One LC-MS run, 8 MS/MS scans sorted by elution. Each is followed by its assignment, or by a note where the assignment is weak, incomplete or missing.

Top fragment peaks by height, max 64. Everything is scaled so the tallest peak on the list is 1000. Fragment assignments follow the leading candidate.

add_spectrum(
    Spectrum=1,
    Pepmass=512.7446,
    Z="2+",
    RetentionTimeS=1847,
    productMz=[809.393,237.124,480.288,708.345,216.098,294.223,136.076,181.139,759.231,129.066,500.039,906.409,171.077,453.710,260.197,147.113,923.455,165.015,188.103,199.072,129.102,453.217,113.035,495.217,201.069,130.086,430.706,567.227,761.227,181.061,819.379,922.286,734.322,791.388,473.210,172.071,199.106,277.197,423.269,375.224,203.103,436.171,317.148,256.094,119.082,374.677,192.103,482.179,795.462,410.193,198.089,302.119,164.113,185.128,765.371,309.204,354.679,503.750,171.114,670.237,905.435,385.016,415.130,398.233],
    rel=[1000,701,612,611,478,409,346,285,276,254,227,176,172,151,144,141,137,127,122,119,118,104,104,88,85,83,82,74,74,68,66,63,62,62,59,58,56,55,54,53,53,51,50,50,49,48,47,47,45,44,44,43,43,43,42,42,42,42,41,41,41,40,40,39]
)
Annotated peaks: 181.14 [y1] | 294.22 [y2] | 423.27 [y3] | 480.29 [y4] | 708.35 [y5] | 354.68 [y5^2] | 809.39 [y6] | 216.10 [b2] | 317.15 [b3] | 164.11 [y1-NH3] | 277.20 [y2-NH3] | 791.39 [y6-H2O] | 906.41 [y7-NH3] | 453.22 [y7-H2O^2] | 453.71 [y7-NH3^2] | 198.09 [b2-H2O] | 199.07 [b2-NH3] | 188.10 [a2] | 415.13 [int(C[+125.0477]GE)]
Sequence: TNTC[+125.0477]GELR[+6.0201]
How sure: high
Taxon: Homo sapiens

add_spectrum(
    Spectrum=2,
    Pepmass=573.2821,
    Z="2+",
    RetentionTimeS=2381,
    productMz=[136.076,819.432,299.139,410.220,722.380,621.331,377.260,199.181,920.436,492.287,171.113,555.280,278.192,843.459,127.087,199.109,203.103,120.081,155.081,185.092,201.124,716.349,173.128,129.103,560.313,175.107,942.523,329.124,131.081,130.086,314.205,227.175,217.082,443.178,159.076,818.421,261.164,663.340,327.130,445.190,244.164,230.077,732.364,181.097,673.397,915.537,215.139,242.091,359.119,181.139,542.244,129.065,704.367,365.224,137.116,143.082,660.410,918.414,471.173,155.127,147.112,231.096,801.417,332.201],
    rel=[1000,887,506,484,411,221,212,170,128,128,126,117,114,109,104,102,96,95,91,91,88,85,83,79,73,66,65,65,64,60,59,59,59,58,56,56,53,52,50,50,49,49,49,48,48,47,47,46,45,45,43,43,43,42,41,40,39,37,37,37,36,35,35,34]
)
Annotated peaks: 181.14 [y1] | 278.19 [y2] | 377.26 [y3] | 492.29 [y4] | 621.33 [y5] | 722.38 [y6] | 819.43 [y7] | 410.22 [y7^2] | 327.13 [b2] | 261.16 [y2-NH3] | 704.37 [y6-H2O] | 801.42 [y7-H2O] | 299.14 [a2] | 171.11 [int(PT-CO)] | 181.10 [int(PT-H2O)] | 199.11 [int(PT)] | 203.10 [int(TE-CO)] | 231.10 [int(TE)] | 443.18 [int(PTED)] | 445.19 [int(TEDV)] | 542.24 [int(PTEDV)] | 136.08 [imm. Y]
Sequence: YYPTEDVPR[+6.0201]
How sure: very high
Modifications: a heavy SILAC label on R9
Cleavages seen: 7 of 8
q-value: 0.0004
Taxon: Homo sapiens
Residues whose order the peaks leave open: none

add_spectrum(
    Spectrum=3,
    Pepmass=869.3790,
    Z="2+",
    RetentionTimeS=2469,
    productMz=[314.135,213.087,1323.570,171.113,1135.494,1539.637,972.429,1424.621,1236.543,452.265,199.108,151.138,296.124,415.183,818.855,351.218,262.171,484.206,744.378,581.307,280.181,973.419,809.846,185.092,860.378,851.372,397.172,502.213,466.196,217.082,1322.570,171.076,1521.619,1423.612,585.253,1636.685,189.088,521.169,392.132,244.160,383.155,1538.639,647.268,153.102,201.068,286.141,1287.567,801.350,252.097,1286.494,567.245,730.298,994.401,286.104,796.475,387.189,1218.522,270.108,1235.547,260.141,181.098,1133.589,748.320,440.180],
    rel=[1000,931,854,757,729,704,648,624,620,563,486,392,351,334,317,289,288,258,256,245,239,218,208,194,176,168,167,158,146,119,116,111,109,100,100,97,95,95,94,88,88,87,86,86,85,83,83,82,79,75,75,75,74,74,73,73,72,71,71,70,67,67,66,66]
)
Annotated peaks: 151.14 [y1] | 280.18 [y2] | 351.22 [y3] | 452.27 [y4] | 581.31 [y5] | 744.38 [y6] | 972.43 [y7] | 1135.49 [y8] | 1236.54 [y9] | 1323.57 [y10] | 1424.62 [y11] | 1539.64 [y12] | 1636.69 [y13] | 818.86 [y13^2] | 199.11 [b2] | 314.14 [b3] | 415.18 [b4] | 502.21 [b5] | 1286.49 [b10] | 262.17 [y2-H2O] | 1218.52 [y9-H2O] | 1521.62 [y12-H2O] | 809.85 [y13-H2O^2] | 181.10 [b2-H2O] | 296.12 [b3-H2O] | 397.17 [b4-H2O] | 484.21 [b5-H2O] | 585.25 [b6-H2O] | 748.32 [b7-H2O] | 171.11 [a2] | 286.14 [a3] | 387.19 [a4] | 860.38 [precursor-H2O^2] | 171.08 [int(TS-H2O)] | 185.09 [int(PD-CO)] | 189.09 [int(TS)] | 213.09 [int(PD)] | 217.08 [int(DT)] | 521.17 [int(C[+125.0477]YE)]
Sequence: TPDTSTYC[+125.0477]YETAEK[+4.0251]
How sure: high
Taxon: Homo sapiens

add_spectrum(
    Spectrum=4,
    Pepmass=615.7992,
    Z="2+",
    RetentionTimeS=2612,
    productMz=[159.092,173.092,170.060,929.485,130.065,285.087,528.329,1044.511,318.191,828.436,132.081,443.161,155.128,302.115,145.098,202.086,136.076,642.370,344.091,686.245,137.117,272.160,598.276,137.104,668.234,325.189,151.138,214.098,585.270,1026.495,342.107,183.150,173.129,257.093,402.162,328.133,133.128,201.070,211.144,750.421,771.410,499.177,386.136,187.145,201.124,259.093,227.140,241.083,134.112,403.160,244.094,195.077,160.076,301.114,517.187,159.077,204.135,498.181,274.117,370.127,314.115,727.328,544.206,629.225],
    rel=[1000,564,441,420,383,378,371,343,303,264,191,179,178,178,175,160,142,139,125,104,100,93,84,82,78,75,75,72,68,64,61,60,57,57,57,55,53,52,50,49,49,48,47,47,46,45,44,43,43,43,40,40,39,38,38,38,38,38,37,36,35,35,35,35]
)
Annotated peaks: 155.13 [y1] | 318.19 [y2] | 528.33 [y4] | 642.37 [y5] | 771.41 [y6] | 828.44 [y7] | 929.49 [y8] | 1044.51 [y9] | 302.12 [b2] | 403.16 [b3] | 137.12 [y1-H2O] | 1026.50 [y9-H2O] | 686.25 [b6-NH3] | 274.12 [a2] | 159.08 [int(TG)] | 183.15 [int(PI-CO)] | 211.14 [int(PI)] | 244.09 [int(EN)] | 301.11 [int(GEN)] | 325.19 [int(NPI)] | 402.16 [int(TGEN)] | 136.08 [imm. Y] | 159.09 [imm. W]
Sequence: WDTGENPIYK[+8.0142]
How sure: very high
Modifications: a heavy SILAC label on K10
Cleavages seen: 8 of 9
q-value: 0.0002
Taxon: Homo sapiens
Residues whose order the peaks leave open: P7-I8

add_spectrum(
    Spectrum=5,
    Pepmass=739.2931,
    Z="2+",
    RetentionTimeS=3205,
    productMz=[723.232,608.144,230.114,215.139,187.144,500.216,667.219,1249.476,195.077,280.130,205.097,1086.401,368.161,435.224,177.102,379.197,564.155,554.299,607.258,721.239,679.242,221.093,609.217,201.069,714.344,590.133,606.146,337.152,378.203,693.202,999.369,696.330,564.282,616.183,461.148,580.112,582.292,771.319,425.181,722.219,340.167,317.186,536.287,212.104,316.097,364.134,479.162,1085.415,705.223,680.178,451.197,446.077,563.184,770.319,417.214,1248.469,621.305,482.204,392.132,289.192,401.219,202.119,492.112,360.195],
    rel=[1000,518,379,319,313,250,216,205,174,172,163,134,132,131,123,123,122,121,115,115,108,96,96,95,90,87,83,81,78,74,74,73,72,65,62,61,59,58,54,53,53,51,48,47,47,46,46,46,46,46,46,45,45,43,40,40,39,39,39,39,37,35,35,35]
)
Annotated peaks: 379.20 [y2] | 607.26 [y3] | 770.32 [y4] | 1085.42 [y6] | 1248.47 [y7] | 230.11 [b2] | 212.10 [b2-H2O] | 202.12 [a2]
Sequence: TQYSC[+125.0477]YC[+125.0477]C[+125.0477]K[+4.0251]
How sure: moderate

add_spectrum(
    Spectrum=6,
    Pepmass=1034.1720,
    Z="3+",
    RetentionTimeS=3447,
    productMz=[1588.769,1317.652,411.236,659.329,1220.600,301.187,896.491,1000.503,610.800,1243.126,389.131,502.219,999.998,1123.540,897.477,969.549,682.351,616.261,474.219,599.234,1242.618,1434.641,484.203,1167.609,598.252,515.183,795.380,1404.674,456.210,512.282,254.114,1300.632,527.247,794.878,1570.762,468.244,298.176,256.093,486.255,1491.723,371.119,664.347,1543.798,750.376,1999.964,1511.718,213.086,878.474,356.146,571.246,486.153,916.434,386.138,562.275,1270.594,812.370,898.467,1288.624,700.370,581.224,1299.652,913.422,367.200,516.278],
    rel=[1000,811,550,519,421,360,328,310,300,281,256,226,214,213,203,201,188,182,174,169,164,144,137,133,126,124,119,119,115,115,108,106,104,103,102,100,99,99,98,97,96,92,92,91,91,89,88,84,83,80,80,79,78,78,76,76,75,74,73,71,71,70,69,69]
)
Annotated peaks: 301.19 [y3] | 516.28 [y5] | 750.38 [y7] | 1123.54 [y10] | 562.28 [y10^2] | 1220.60 [y11] | 610.80 [y11^2] | 1317.65 [y12] | 659.33 [y12^2] | 1404.67 [y13] | 1491.72 [y14] | 1588.77 [y15] | 794.88 [y15^2] | 1000.00 [y18^2] | 1242.62 [y23^2] | 1299.65 [y24^2] | 389.13 [b4] | 502.22 [b5] | 616.26 [b6] | 812.37 [b8] | 913.42 [b9] | 1511.72 [b14] | 1300.63 [y12-NH3] | 1570.76 [y15-H2O] | 256.09 [b3-H2O] | 371.12 [b4-H2O] | 484.20 [b5-H2O] | 598.25 [b6-H2O] | 599.23 [b6-NH3] | 474.22 [a5] | 298.18 [int(PVT)] | 411.24 [int(PAK[+114.0429])] | 486.26 [int(PVTST)] | 512.28 [int(TPAK[+114.0429])] | 682.35 [int(PAK[+114.0429]PSS)] | 795.38 [y15^2 13C] | 1000.50 [y18^2 13C] | 1243.13 [y23^2 13C]
Sequence: GTDDLNPVTSTPAK[+114.0429]PSSPPPEFSFNTPGK picked at isotope +1
How sure: very high
Modifications: a diglycine remnant of ubiquitin on K14
Cleavages seen: 15 of 28
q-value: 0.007
Taxon: Homo sapiens
Residues whose order the peaks leave open: G1-D4, P7-V8, S10-T11, P12-K14, P20-F22, S23-F24, N25-T26, P27-K29

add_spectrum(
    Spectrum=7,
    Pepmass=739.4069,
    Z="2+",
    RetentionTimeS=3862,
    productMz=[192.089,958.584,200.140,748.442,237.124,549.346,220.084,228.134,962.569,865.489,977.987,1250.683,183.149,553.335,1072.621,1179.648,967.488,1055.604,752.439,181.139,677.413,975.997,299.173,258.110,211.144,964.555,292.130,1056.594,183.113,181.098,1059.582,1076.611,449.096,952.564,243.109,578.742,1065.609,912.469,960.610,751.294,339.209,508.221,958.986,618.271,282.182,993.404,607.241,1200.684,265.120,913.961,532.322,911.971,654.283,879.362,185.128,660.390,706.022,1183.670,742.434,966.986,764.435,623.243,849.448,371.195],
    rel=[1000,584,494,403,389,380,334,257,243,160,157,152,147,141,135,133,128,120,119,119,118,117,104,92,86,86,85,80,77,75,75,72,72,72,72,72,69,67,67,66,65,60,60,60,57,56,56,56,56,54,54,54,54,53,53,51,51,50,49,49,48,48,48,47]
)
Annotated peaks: 764.44 [y6] | 865.49 [y7] | 964.56 [y8] | 1065.61 [y9] | 1179.65 [y10] | 1250.68 [y11] | 228.13 [b2] | 299.17 [b3] | 200.14 [a2]
Sequence: NLANTVTEEILEK[+4.0251]
How sure: high
Modifications: a SILAC label on K13
Cleavages seen: 6 of 12
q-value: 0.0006
Taxon: Homo sapiens
Residues whose order the peaks leave open: N1-L2, E8-K13

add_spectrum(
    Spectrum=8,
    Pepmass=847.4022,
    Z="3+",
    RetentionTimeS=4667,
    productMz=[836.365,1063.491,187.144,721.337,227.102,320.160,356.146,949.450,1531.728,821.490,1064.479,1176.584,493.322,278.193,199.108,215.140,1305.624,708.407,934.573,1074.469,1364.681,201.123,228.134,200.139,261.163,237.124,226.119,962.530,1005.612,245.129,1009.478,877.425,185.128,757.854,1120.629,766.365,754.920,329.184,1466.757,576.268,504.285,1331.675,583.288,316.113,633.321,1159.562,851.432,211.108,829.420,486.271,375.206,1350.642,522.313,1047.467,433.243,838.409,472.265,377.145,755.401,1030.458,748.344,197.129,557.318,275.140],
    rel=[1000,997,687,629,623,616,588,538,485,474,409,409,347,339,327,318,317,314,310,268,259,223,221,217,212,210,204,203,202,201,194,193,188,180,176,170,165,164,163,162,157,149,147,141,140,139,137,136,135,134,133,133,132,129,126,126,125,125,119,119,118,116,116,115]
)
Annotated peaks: 278.19 [y2] | 721.34 [y5] | 836.37 [y6] | 949.45 [y7] | 1063.49 [y8] | 1176.58 [y9] | 1305.62 [y10] | 1531.73 [y12] | 766.37 [y12^2] | 320.16 [b3] | 433.24 [b4] | 504.29 [b5] | 633.32 [b6] | 748.34 [b7] | 1009.48 [b9] | 261.16 [y2-NH3] | 375.21 [y3-NH3] | 1159.56 [y9-NH3] | 757.85 [y12-NH3^2] | 486.27 [b5-H2O] | 877.43 [b8-H2O] | 185.13 [int(LA)] | 199.11 [int(PE-CO)] | 200.14 [int(IN-CO)] | 227.10 [int(PE)] | 228.13 [int(IN)] | 316.11 [int(AED)] | 356.15 [int(PEE)] | 377.15 [int(DFN)]
Sequence: TAFLAEDFNPEEINLDC[+125.0477]TNPR[+6.0201]
How sure: high
Taxon: Homo sapiens

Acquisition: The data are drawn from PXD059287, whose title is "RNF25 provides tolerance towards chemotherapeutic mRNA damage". Derived from Homo sapiens. Sample conditions: strain: HAP1; material: cells; dose: 5 µM; time: 4 hours; extract: diGly (ubiquitin remnant) peptide enrichment. Protein digestion was performed with trypsin. Instrument = Q Exactive Plus; fragmentation = HCD.